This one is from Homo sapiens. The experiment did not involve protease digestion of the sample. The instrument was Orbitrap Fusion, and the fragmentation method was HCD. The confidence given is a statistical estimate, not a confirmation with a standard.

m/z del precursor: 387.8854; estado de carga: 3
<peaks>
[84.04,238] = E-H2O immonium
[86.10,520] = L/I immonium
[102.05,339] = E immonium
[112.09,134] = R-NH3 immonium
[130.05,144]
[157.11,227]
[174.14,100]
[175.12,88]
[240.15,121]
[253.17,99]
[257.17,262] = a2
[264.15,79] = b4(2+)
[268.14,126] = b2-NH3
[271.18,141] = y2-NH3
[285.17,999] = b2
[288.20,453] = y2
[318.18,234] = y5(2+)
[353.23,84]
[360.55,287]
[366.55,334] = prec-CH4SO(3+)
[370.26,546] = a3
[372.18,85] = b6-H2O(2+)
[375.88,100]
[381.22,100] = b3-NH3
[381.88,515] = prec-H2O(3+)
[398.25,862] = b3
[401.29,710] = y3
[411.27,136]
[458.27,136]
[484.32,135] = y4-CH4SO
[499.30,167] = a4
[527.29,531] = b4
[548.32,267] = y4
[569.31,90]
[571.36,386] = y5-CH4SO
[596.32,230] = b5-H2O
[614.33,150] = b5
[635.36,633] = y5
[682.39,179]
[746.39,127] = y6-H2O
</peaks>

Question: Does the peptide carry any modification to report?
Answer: Reportable modification: yes; oxidation on M6.

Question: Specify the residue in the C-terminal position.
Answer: Residue: leucine or isoleucine (L/I).

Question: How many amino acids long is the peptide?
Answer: The peptide has 9 residues.

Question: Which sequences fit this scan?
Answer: RQLESM(+15.99)IRL
Chance of being right: 0.99

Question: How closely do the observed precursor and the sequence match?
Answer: Expected m/z 387.8851; deviation +0.7 ppm.

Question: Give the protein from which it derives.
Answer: DNA replication licensing factor MCM6 (MCM6, Q14566), residues 619 to 627.

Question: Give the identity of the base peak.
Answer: m/z 285.17 = b2; the first 2 residues (RQ), charge 1+.